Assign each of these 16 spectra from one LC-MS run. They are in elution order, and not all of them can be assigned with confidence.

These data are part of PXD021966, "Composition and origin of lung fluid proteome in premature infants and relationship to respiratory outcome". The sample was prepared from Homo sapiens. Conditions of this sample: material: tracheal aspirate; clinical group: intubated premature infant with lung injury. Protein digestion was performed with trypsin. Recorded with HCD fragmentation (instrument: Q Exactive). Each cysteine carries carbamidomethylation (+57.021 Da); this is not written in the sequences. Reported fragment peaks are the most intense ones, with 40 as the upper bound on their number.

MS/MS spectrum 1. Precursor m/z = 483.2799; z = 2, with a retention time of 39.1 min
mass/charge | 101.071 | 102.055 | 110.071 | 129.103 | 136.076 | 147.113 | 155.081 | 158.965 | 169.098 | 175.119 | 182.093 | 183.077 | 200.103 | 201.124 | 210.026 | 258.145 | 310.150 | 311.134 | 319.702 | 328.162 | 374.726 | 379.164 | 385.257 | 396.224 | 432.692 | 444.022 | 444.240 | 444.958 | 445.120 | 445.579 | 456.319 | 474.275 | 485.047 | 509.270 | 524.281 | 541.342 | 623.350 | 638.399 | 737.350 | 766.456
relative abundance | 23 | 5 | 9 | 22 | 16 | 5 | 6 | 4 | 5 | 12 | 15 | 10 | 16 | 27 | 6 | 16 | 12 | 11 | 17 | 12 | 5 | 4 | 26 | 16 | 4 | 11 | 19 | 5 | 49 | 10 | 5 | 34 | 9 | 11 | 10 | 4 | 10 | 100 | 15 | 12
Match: QAQPGVPLR
Conf.: 0.99
Annotated peaks: 101.071 = a1, 155.081 = int PG, 175.119 = y1, 182.093 = b2-H2O, 183.077 = b2-NH3, 200.103 = b2, 310.150 = b3-H2O, 311.134 = b3-NH3, 319.702 = y6++, 328.162 = b3, 385.257 = y3, 474.275 = precursor-H2O++, 541.342 = y5, 638.399 = y6, 766.456 = y7

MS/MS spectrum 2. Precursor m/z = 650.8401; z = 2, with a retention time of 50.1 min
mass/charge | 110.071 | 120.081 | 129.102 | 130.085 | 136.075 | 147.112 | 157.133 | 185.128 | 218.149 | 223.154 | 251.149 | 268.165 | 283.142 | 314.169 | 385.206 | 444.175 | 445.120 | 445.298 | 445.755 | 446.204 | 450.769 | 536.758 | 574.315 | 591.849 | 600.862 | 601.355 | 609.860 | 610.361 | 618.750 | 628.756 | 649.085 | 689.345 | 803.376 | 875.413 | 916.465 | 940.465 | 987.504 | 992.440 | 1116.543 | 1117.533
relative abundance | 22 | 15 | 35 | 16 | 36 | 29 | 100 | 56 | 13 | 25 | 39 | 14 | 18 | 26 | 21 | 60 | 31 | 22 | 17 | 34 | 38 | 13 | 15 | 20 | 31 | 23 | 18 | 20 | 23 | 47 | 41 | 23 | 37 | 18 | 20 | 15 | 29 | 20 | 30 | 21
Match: AIEALNDGELQK
Conf.: 0.99
Annotated peaks: 129.102 = y1-H2O, 130.085 = y1-NH3, 147.112 = y1, 157.133 = a2, 185.128 = b2, 314.169 = b3, 385.206 = b4, 574.315 = y5, 689.345 = y6, 803.376 = y7, 916.465 = y8, 987.504 = y9, 1116.543 = y10

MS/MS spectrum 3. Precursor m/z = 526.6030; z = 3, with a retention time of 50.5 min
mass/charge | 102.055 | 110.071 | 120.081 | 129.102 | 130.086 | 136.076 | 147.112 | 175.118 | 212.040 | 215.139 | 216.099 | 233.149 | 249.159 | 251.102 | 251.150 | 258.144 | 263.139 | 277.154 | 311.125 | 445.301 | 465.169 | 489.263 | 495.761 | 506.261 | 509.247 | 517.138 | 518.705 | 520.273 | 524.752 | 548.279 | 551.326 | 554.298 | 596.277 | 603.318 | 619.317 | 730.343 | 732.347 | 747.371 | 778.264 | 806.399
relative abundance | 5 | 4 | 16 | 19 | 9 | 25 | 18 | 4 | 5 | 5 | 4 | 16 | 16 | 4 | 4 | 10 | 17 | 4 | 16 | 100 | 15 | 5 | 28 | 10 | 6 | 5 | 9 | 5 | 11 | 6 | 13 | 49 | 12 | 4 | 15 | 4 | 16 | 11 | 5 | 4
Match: KEFTPEVQASWQK
Conf.: 0.99
Annotated peaks: 102.055 = Imm-E, 120.081 = Imm-F, 129.102 = y1-H2O, 130.086 = y1-NH3, 147.112 = y1, 258.144 = b2, 506.261 = b4, 548.279 = y4, 603.318 = b5, 619.317 = y5, 730.343 = y6-NH3, 732.347 = b6, 747.371 = y6

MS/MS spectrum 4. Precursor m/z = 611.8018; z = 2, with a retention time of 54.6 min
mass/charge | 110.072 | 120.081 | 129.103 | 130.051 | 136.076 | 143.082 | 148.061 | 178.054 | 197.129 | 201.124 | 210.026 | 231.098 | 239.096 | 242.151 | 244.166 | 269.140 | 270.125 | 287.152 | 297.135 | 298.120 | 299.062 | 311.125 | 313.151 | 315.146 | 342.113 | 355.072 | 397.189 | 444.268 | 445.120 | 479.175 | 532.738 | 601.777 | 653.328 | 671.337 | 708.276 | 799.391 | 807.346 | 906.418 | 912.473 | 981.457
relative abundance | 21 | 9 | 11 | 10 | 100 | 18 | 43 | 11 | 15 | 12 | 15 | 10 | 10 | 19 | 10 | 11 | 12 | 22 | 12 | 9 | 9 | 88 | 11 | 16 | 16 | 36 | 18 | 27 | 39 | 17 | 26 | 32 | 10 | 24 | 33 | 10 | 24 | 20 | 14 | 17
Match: AAVPSGASTGIYE
Conf.: 0.80
Competing matches: something else, 0.20
Annotated peaks: 130.051 = y1-H2O, 136.076 = Imm-Y, 143.082 = b2, 148.061 = y1, 242.151 = b3, 311.125 = y2, 313.151 = int PSGA, 799.391 = b10, 912.473 = b11, 981.457 = y10

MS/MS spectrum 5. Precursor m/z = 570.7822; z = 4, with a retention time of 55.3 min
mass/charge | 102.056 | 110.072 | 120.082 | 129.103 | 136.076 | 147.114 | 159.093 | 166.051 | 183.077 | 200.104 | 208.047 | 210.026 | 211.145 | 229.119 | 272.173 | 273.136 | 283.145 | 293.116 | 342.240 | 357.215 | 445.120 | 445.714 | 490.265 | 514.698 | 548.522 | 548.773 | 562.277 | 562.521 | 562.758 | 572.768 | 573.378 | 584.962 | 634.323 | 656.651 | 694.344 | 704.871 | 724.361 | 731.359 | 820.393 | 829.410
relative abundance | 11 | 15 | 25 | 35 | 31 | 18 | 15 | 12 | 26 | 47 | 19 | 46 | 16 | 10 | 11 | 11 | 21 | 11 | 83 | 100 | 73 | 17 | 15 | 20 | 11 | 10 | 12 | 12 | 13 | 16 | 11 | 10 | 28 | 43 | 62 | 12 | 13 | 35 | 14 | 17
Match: AQLSELHCDKLHVDPENFK
Conf.: 0.60
Competing matches: something else, 0.40
Annotated peaks: 102.056 = Imm-E, 110.072 = Imm-H, 120.082 = Imm-F, 129.103 = y1-H2O, 147.114 = y1, 183.077 = b2-NH3, 200.104 = b2, 357.215 = int DKL, 634.323 = y5, 656.651 = y16+++, 694.344 = y17+++

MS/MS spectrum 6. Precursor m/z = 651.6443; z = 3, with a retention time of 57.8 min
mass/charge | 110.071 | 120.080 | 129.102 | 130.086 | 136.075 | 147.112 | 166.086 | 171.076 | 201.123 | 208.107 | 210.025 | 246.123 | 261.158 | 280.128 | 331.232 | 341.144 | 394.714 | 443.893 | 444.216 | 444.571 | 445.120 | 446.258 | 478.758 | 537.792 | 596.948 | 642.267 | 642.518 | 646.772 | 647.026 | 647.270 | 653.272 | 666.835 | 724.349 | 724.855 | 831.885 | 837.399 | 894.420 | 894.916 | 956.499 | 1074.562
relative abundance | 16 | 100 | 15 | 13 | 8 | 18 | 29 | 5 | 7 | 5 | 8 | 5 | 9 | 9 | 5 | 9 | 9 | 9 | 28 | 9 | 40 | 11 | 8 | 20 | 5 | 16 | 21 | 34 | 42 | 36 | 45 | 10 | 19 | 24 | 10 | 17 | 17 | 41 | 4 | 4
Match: LSELHCDKLHVDPENF
Conf.: 0.80
Competing matches: something else, 0.20
Annotated peaks: 110.071 = Imm-H, 120.080 = Imm-F, 166.086 = y1, 201.123 = b2, 280.128 = y2, 341.144 = int PEN, 666.835 = b11++, 724.349 = b12++, 724.855 = b12++ isotope, 837.399 = b14++, 894.420 = b15++

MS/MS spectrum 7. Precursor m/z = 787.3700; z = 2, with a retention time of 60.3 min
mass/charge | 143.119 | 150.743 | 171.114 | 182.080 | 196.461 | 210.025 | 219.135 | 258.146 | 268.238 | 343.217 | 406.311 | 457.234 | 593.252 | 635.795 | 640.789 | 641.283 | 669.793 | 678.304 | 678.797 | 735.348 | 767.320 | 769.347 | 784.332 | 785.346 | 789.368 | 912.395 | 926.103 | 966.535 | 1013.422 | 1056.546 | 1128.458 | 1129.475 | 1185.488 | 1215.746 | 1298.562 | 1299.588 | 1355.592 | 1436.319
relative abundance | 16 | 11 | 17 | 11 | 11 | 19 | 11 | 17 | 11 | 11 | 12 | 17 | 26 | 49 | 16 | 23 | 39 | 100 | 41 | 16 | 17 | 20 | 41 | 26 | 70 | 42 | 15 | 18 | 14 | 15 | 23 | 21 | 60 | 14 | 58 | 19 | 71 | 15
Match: NWRDPDQTDGLGLS
Conf.: 0.99
Annotated peaks: 143.119 = int GL-CO, 171.114 = int GL, 219.135 = y2, 258.146 = y3-H2O, 457.234 = b3, 593.252 = b10++, 640.789 = b11-H2O++, 641.283 = b11-NH3++, 669.793 = b12-NH3++, 678.304 = b12++, 767.320 = b6-NH3, 784.332 = b6, 912.395 = b7, 1128.458 = b9, 1185.488 = b10, 1298.562 = b11, 1355.592 = b12

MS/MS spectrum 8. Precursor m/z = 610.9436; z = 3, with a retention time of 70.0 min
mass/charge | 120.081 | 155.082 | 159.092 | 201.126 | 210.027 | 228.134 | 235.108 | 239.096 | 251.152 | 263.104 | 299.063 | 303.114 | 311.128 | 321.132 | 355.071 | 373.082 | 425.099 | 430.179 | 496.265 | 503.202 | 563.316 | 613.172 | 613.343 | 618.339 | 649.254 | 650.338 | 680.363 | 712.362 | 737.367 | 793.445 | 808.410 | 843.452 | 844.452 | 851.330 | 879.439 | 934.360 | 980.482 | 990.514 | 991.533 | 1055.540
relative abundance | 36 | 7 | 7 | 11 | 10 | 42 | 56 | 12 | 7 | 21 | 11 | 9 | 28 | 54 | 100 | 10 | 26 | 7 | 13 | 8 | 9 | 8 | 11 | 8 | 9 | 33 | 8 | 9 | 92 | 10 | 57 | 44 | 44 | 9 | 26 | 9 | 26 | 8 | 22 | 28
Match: DFEQEMATAASSSSLEK
Conf.: 0.90
Annotated peaks: 120.081 = Imm-F, 235.108 = a2, 263.104 = b2, 649.254 = b5, 650.338 = y6, 737.367 = y7, 808.410 = y8, 851.330 = b7, 879.439 = y9, 934.360 = b8-H2O, 980.482 = y10

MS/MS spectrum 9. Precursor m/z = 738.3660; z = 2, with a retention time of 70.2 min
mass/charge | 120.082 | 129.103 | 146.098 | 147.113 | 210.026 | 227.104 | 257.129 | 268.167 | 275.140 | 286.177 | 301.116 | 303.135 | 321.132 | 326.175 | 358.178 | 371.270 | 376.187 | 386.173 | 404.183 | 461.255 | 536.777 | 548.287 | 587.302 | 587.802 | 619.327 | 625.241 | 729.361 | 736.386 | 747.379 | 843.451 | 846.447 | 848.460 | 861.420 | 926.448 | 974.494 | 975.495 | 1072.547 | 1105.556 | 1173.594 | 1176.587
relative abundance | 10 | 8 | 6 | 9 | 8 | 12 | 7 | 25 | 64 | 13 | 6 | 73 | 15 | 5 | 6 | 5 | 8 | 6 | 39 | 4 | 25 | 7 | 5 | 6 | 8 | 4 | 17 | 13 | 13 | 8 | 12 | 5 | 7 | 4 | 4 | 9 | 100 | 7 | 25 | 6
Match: [+26.0157]-EFTPEVQASWQK
Conf.: 0.85
Competing matches: something else, 0.15
Annotated peaks: 120.082 = Imm-F, 129.103 = y1-H2O, 147.113 = y1, 227.104 = int PE, 275.140 = a2, 303.135 = b2, 326.175 = int PEV, 376.187 = a3, 386.173 = b3-H2O, 404.183 = b3, 461.255 = y3, 536.777 = y9++, 548.287 = y4, 587.302 = y10++, 587.802 = y10++ isotope, 619.327 = y5, 729.361 = precursor-H2O++, 747.379 = y6, 846.447 = y7, 975.495 = y8, 1072.547 = y9, 1173.594 = y10

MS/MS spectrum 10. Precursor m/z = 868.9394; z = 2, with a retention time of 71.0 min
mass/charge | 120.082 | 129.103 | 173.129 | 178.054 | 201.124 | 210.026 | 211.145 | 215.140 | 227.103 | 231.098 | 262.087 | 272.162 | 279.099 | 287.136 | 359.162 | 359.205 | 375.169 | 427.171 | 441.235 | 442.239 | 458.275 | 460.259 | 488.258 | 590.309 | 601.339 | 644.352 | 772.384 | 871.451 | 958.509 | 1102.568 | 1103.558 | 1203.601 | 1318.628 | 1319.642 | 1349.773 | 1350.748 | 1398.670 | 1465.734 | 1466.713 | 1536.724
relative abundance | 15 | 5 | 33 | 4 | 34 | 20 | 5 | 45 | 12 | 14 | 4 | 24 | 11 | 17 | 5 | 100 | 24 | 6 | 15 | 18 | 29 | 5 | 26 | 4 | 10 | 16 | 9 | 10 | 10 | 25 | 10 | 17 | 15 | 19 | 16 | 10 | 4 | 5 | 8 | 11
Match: TVAFDTGSSNLWVPSR
Conf.: 0.99
Annotated peaks: 120.082 = Imm-F, 173.129 = a2, 201.124 = b2, 272.162 = b3, 359.205 = y3, 458.275 = y4, 644.352 = y5, 958.509 = y8, 1102.568 = y10, 1203.601 = y11, 1318.628 = y12, 1319.642 = y12 isotope, 1465.734 = y13

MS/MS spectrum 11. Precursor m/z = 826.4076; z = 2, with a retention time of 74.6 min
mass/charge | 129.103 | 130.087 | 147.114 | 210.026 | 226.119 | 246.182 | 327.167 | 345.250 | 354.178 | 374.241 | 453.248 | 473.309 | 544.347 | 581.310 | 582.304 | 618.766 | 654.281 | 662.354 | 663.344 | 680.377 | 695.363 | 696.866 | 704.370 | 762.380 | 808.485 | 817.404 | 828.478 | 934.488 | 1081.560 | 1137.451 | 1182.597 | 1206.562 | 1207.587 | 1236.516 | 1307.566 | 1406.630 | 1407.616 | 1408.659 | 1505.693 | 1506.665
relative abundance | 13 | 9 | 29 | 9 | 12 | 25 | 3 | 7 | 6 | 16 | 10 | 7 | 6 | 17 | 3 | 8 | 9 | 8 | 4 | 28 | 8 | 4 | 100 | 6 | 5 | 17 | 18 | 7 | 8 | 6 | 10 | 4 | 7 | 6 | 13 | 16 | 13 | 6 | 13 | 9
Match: no confident match

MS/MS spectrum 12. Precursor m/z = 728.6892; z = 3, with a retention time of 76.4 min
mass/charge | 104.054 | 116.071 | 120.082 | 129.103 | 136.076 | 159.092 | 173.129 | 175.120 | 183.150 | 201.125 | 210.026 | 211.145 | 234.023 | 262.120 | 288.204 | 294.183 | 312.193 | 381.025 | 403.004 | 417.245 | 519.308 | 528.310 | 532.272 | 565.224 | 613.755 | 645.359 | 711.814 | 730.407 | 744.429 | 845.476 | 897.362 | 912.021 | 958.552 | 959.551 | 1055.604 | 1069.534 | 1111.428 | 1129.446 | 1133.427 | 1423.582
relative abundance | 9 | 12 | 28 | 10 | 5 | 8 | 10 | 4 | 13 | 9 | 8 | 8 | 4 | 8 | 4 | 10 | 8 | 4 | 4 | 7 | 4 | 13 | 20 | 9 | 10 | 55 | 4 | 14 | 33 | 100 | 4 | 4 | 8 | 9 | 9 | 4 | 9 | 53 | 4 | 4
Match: MTDGLHNMGGDPITVIDEIR
Conf.: 0.90
Annotated peaks: 104.054 = Imm-M, 173.129 = int TV-CO, 175.120 = y1, 183.150 = int PI-CO, 201.125 = int TV, 211.145 = int PI, 288.204 = y2, 294.183 = int PIT-H2O, 312.193 = int PIT, 417.245 = y3, 519.308 = y9-H2O++, 528.310 = y9++, 532.272 = y4, 565.224 = b11++, 613.755 = b12++, 645.359 = y5, 711.814 = b14-H2O++, 744.429 = y6, 845.476 = y7, 958.552 = y8, 959.551 = y8 isotope, 1055.604 = y9, 1111.428 = b11-H2O, 1129.446 = b11

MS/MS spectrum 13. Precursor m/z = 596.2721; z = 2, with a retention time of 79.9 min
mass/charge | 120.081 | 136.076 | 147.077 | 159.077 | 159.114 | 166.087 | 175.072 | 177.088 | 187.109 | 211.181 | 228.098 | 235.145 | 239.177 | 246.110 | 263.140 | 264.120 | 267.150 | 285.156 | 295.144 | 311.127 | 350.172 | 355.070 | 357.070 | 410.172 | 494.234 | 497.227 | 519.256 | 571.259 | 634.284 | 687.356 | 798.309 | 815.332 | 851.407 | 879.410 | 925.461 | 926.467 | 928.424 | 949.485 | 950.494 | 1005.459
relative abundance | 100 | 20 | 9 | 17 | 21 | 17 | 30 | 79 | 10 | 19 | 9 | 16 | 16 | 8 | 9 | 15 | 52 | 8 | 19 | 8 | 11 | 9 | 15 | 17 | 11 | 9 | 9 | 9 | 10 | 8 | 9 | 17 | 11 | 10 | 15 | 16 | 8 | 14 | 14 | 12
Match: FFDSFGNLSSA
Conf.: 0.99
Annotated peaks: 120.081 = Imm-F, 147.077 = int SS-CO, 159.077 = y2-H2O, 175.072 = int SS, 177.088 = y2, 246.110 = y3-H2O, 264.120 = y3, 267.150 = a2, 285.156 = int GNL, 295.144 = b2, 410.172 = b3, 798.309 = b7-NH3, 815.332 = b7, 928.424 = b8

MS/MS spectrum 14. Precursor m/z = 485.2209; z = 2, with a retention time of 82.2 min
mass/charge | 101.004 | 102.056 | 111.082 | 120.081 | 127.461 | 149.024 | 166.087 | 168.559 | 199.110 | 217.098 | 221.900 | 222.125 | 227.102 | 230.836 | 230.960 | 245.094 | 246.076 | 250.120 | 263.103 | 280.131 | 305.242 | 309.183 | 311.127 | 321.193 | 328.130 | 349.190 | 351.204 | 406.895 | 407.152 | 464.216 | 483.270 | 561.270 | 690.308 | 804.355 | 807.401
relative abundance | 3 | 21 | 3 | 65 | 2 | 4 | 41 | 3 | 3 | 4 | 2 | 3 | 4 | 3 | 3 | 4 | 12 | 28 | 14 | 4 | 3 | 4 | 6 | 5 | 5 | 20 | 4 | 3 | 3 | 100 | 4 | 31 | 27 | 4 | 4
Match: ICTVSENF
Conf.: 0.25
Competing matches: something else, 0.75
Annotated peaks: 102.056 = Imm-E, 120.081 = Imm-F, 166.087 = y1, 263.103 = y2-NH3, 280.131 = y2, 561.270 = b5, 690.308 = b6, 804.355 = b7

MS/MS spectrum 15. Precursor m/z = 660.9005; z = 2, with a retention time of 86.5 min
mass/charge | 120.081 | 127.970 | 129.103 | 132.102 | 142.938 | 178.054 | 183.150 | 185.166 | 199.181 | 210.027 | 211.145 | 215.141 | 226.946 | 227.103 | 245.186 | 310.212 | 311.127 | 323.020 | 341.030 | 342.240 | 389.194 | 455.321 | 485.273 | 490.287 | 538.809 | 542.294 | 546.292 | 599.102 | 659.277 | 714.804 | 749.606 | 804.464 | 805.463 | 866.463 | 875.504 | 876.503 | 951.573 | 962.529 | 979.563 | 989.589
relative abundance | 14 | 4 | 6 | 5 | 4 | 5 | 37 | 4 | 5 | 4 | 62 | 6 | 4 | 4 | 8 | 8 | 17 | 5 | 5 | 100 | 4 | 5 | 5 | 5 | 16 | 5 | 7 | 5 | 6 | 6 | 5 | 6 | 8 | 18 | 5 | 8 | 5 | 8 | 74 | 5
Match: KEGGLGPLNIPLL
Conf.: 0.99
Annotated peaks: 132.102 = y1, 183.150 = int PL-CO, 211.145 = int PL, 245.186 = y2, 342.240 = y3, 455.321 = y4, 485.273 = b5, 490.287 = b10++, 538.809 = b11++, 542.294 = b6, 962.529 = b10-NH3, 979.563 = b10

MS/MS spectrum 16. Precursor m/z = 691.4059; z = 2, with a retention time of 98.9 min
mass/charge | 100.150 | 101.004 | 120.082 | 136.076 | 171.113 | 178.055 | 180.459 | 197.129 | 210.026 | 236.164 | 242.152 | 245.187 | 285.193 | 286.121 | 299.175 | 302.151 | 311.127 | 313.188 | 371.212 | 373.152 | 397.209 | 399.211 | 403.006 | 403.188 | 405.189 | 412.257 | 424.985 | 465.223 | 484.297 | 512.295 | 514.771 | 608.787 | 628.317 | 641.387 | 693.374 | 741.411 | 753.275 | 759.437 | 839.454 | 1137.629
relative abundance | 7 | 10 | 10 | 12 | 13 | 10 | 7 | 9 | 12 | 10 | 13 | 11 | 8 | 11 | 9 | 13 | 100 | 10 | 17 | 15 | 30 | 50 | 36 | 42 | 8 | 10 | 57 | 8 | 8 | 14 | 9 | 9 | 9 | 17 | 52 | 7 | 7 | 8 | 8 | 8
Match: GIAAVTDIPLGEII
Conf.: 0.85
Competing matches: something else, 0.15
Annotated peaks: 171.113 = b2, 242.152 = b3, 245.187 = y2, 285.193 = a4, 313.188 = b4, 412.257 = b5, 641.387 = y6, 741.411 = b8, 1137.629 = b12